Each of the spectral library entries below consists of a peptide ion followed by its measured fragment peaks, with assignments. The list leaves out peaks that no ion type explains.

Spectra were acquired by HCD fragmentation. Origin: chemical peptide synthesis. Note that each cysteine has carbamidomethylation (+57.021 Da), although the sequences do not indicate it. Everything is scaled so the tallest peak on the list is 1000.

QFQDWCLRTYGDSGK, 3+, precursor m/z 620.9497
(120.08,640) "imm(F)"
(129.10,1000) "y1-H2O"
(130.09,376) "y1-NH3"
(133.04,85) "imm(C(cam))"
(136.08,245) "imm(Y)"
(147.11,419) "y1"
(159.09,260) "imm(W)"
(186.12,192) "y2-H2O"
(187.11,43) "y2-NH3"
(204.13,322) "y2"
(248.14,131) "a2"
(258.12,190) "b2-H2O"
(259.11,132) "b2-NH3"
(276.13,63) "b2"
(291.17,452) "y3"
(406.20,53) "y4"
(463.22,96) "y5"
(501.21,114) "b4-H2O"
(578.78,131) "y10²⁺"
(626.28,48) "y6"
(671.81,95) "y11²⁺"
(727.33,57) "y7"
(729.33,55) "y12²⁺"
(776.84,92) "b12-H2O²⁺"
(784.84,64) "y13-NH3²⁺"
(883.43,49) "y8"
(1156.54,59) "y10"
Confidence: high

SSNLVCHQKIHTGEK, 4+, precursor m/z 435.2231
(102.05,79) "imm(E)"
(110.07,229) "imm(H)"
(129.10,1000) "y1-H2O"
(130.09,254) "y1-NH3"
(133.04,80) "imm(C(cam))"
(147.08,289) "a2"
(147.11,275) "y1"
(157.06,80) "b2-H2O"
(175.07,133) "b2"
(258.14,75) "y2-H2O"
(286.15,57) "y5²⁺"
(315.17,42) "y3-H2O"
(333.18,146) "y3"
(413.21,90) "y10³⁺"
(425.17,42) "int(HTGE)"
(446.23,75) "y11³⁺"
(501.27,47) "b5"
(539.30,197) "y9²⁺"
(553.28,87) "y5-H2O"
(571.28,226) "y5"
(610.31,46) "y10-H2O²⁺"
(610.80,104) "y10-NH3²⁺"
(619.31,319) "y10²⁺"
(659.84,43) "y11-H2O²⁺"
(660.33,43) "y11-NH3²⁺"
(668.84,256) "y11²⁺"
(684.37,97) "y6"
(812.46,86) "y7"
(923.49,57) "y8-NH3"
(940.52,73) "y8"
Confidence: high

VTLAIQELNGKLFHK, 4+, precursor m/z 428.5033
(101.07,53) "imm(Q)"
(110.07,251) "imm(H)"
(120.08,416) "imm(F)"
(129.10,1000) "y1-H2O"
(130.09,161) "y1-NH3"
(147.11,182) "y1"
(173.13,122) "a2"
(183.11,218) "b2-H2O"
(201.12,225) "b2"
(266.16,151) "y2-H2O"
(284.17,178) "y2"
(286.18,170) "int(TLA)"
(296.20,530) "b3-H2O"
(314.21,132) "b3"
(357.25,69) "a4"
(367.24,49) "b4-H2O"
(385.25,175) "b4"
(398.22,61) "int(LFH)"
(431.24,86) "y3"
(526.32,32) "y4-H2O"
(544.32,81) "y4"
(729.44,111) "y6"
(826.46,33) "y7-NH3"
(843.48,81) "y7"
Confidence: high

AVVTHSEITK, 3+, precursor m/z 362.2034
(110.07,26) "imm(H)"
(129.10,38) "y1-H2O"
(130.09,25) "y1-NH3"
(143.12,659) "a2"
(147.11,59) "y1"
(171.11,174) "b2"
(171.15,38) "int(VV-CO)"
(173.13,70) "int(VT-CO)"
(199.14,23) "int(VV)"
(201.12,59) "int(VT)"
(230.15,12) "y2-H2O"
(239.11,28) "int(TH)"
(248.16,47) "y2"
(320.17,23) "int(VTH-H2O)"
(338.18,38) "int(VTH)"
(338.53,18) "y9³⁺"
(348.69,45) "y6-H2O²⁺"
(357.69,452) "y6²⁺"
(399.21,66) "y7-H2O²⁺"
(408.22,465) "y7²⁺"
(425.21,10) "int(VTHS)"
(448.74,122) "y8-H2O²⁺"
(457.75,1000) "y8²⁺"
(467.22,14) "int(HSEI)"
(490.29,17) "y4"
(498.28,24) "y9-H2O²⁺"
(507.28,155) "y9²⁺"
(577.32,148) "y5"
(696.37,16) "y6-H2O"
(714.38,184) "y6"
(815.42,96) "y7"
Confidence: high